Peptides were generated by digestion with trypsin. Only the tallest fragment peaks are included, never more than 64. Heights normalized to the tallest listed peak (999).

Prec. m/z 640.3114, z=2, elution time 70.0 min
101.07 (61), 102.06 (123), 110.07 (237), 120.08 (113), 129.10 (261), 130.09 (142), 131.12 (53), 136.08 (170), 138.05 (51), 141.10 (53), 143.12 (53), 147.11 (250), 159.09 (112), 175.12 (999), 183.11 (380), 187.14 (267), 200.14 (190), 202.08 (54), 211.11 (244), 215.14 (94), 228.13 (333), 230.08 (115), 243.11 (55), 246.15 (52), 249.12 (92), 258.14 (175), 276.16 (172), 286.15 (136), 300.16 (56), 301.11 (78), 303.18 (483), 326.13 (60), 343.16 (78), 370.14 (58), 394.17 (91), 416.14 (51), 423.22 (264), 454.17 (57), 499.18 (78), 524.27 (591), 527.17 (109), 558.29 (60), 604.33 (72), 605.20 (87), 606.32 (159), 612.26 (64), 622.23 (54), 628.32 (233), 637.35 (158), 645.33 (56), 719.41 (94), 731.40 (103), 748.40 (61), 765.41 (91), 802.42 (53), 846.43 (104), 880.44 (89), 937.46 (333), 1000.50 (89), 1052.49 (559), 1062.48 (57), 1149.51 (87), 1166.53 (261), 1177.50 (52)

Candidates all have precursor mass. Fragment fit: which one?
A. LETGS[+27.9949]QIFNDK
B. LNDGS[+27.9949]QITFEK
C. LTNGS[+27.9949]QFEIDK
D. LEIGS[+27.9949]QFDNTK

LNDGS[+27.9949]QITFEK, labeled B. How many b and y ions does each candidate match? 2 for A, 12 for B, 3 for C and 2 for D.

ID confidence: 90%
Annotated peaks: 101.07 (Q immonium), 102.06 (E immonium), 120.08 (F immonium), 129.10 (y1-H2O), 130.09 (y1-NH3), 147.11 (y1), 187.14 (int(IT-CO)), 200.14 (a2), 202.08 (int(ND-CO)), 211.11 (b2-NH3), 215.14 (int(IT)), 228.13 (b2), 230.08 (int(ND)), 249.12 (int(TF)), 258.14 (y2-H2O), 276.16 (y2), 301.11 (int(GS[+27.9949]Q)), 326.13 (b3-NH3), 343.16 (b3), 416.14 (int(DGS[+27.9949]Q)), 423.22 (y3), 524.27 (y4), 637.35 (y5), 765.41 (y6), 880.44 (y7), 937.46 (y8), 1052.49 (y9), 1149.51 (y10-NH3), 1166.53 (y10)